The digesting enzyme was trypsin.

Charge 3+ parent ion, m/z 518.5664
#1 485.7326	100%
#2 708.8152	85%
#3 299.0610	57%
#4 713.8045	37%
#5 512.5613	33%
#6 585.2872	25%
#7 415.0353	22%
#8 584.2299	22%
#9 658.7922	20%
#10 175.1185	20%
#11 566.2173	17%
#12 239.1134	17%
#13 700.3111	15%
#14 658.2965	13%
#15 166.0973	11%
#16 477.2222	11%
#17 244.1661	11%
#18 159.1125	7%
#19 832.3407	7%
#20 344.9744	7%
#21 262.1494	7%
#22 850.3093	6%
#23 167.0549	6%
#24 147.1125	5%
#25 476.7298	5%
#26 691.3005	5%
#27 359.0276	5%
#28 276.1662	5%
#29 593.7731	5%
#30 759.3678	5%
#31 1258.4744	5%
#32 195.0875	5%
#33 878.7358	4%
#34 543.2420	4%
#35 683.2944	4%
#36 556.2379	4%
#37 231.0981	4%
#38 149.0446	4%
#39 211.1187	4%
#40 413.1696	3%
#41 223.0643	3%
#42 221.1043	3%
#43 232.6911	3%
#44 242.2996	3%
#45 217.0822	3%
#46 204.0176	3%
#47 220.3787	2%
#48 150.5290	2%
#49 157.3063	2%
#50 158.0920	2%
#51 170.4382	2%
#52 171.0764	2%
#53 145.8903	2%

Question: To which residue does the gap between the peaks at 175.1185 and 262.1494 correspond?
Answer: The spacing comes out at 87.0309. That corresponds to serine (S), residue mass 87.0320.

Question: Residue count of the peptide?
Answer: 12 amino acid residues.

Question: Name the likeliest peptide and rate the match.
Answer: HTETDNRDWHSR (very high, 99%)

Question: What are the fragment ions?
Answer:
175.1185  y1
262.1494  y2
585.2872  y4
700.3111  y5
485.7326  y7²⁺
543.2420  y8²⁺
593.7731  y9²⁺
658.2965  y10²⁺
708.8152  y11²⁺
239.1134  b2
584.2299  b5
158.0920  y1-NH3
683.2944  y5-NH3
476.7298  y7-H2O²⁺
477.2222  y7-NH3²⁺
221.1043  b2-H2O
566.2173  b5-H2O
211.1187  a2
556.2379  a5
512.5613  precursor-H2O³⁺
217.0822  internal TD
231.0981  internal TE
658.7922  y10²⁺ isotope

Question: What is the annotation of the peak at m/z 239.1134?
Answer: The annotation at m/z 239.1134 is b2, which stands for the first 2 residues (HT), charge 1+.

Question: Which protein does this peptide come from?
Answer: Eukaryotic translation initiation factor isoform 4G-2 (EIF(ISO)4G2, O82233), residues 112 to 123; the same sequence is also encoded elsewhere (other genes: 2).